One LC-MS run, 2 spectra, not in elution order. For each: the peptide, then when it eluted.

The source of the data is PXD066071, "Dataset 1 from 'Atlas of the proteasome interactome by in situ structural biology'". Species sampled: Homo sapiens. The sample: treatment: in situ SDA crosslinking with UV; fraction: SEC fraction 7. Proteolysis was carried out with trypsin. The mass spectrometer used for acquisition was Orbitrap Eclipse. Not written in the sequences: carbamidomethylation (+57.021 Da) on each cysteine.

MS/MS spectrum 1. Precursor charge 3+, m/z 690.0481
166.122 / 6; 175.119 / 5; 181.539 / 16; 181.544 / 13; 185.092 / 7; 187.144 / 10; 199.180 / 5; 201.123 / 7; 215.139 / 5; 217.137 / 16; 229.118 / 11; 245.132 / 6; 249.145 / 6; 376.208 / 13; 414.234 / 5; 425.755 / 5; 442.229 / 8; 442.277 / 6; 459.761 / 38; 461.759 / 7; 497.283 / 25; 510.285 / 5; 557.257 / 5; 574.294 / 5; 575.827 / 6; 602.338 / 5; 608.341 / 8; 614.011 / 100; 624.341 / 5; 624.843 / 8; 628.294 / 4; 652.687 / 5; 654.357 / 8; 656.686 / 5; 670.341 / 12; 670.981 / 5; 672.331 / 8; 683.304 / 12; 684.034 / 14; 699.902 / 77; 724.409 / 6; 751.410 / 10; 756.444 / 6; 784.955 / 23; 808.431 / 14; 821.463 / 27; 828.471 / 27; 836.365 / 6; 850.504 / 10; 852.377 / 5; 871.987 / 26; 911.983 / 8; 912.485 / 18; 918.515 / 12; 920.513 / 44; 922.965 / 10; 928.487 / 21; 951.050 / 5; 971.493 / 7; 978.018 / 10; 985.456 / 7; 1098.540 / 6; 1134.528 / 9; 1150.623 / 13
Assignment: IDPSSGLPNRLPPGAVPPGAR - very high
Assignments: 175.119: y1; 185.092: PS internal; 201.123: a2; 229.118: b2; 249.145: y5++; 442.229: PSSGL internal; 459.761: y10++; 497.283: y5; 557.257: b6; 614.011: y19+++; 624.341: b12++; 670.341: b7; 699.902: y14++; 724.409: y8; 756.444: y15++; 784.955: y16++; 821.463: y9; 828.471: y17++; 871.987: y18++; 918.515: y10; 920.513: y19++; 978.018: y20++; 1150.623: b11
Recorded at 30.2 min

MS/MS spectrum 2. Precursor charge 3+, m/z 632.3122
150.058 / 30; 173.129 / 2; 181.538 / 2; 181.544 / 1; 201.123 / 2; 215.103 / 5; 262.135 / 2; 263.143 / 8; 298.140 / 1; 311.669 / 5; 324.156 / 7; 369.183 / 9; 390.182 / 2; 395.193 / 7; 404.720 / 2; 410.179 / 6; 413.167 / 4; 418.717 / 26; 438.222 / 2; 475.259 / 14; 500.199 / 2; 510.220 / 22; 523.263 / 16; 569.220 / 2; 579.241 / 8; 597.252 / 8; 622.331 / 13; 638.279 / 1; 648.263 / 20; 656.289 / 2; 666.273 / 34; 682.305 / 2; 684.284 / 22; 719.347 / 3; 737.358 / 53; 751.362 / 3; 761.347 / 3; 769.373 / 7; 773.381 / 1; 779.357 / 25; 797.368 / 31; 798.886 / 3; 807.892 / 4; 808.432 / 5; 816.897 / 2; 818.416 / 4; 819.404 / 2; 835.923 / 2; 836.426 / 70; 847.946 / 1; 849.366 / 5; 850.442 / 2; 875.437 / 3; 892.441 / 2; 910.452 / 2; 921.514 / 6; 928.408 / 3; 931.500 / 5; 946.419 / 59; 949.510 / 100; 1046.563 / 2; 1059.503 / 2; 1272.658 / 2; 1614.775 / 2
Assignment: HSNALVDVLPPEADSSIM - very high
Assignments: 150.058: y1; 173.129: SI-CO internal; 201.123: SI internal; 215.103: VD internal; 262.135: b5++; 263.143: y2; 298.140: PEA internal; 311.669: b6++; 324.156: PPE internal; 369.183: b7++; 395.193: PPEA internal; 410.179: b4; 413.167: PEAD internal; 418.717: b8++; 475.259: b9++; 500.199: PEADS internal; 510.220: PPEAD internal; 523.263: b5; 597.252: PPEADS internal; 622.331: b6; 719.347: b7-H2O; 737.358: b7; 773.381: b15++; 807.892: b16-H2O++; 808.432: a8; 816.897: b16++; 818.416: b8-H2O; 819.404: b8-NH3; 836.426: b8; 849.366: y8; 921.514: a9; 928.408: y9-H2O; 931.500: b9-H2O; 946.419: y9; 949.510: b9; 1046.563: b10; 1059.503: y10; 1272.658: b12; 1614.775: b16-H2O
Recorded at 55.3 min